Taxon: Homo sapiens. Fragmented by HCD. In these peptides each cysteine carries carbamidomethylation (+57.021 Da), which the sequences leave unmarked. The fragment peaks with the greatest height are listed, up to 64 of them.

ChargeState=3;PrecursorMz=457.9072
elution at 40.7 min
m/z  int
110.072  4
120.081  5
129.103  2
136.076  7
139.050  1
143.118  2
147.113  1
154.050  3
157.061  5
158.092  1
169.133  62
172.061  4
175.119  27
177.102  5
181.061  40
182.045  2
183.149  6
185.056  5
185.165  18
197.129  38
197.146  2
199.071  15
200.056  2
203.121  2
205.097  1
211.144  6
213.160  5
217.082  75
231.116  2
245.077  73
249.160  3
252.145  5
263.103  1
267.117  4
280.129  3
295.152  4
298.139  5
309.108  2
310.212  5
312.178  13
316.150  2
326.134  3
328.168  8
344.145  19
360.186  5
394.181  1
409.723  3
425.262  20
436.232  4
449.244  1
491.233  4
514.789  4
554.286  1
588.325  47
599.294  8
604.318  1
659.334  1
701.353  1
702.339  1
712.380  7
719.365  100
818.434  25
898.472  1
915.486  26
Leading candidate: DEVLPVMYIHR - 0.99
Mods: none
Chemical formula: C62H98N16O17S
Protein: Smad nuclear-interacting protein 1 (SNIP1, Q8TAD8)
Neutral mass: 1370.700 Da
Stretches of unproven order: D1-E2
Assigned peaks: 719.365 -> y5, 217.082 -> a2, 245.077 -> b2, 169.133 -> internal PV-CO, 588.325 -> y4, 197.129 -> internal PV, 175.119 -> y1, 915.486 -> y7, 818.434 -> y6, 425.262 -> y3, 344.145 -> b3, 185.165 -> internal VL-CO, 312.178 -> y2, 328.168 -> internal PVM, 136.076 -> imm Y, 211.144 -> internal LP, 183.149 -> internal LP-CO, 213.160 -> internal VL, 310.212 -> internal VLP, 360.186 -> y5 2+, 295.152 -> y2-NH3, 491.233 -> internal PVMY, 514.789 -> y8 2+, 110.072 -> imm H, 326.134 -> b3-H2O, 409.723 -> y6 2+, 203.121 -> internal VM-CO, 231.116 -> internal VM, 316.150 -> a3, 158.092 -> y1-NH3, 394.181 -> internal VMY, 604.318 -> internal PVMYI, 554.286 -> b5, 702.339 -> y5-NH3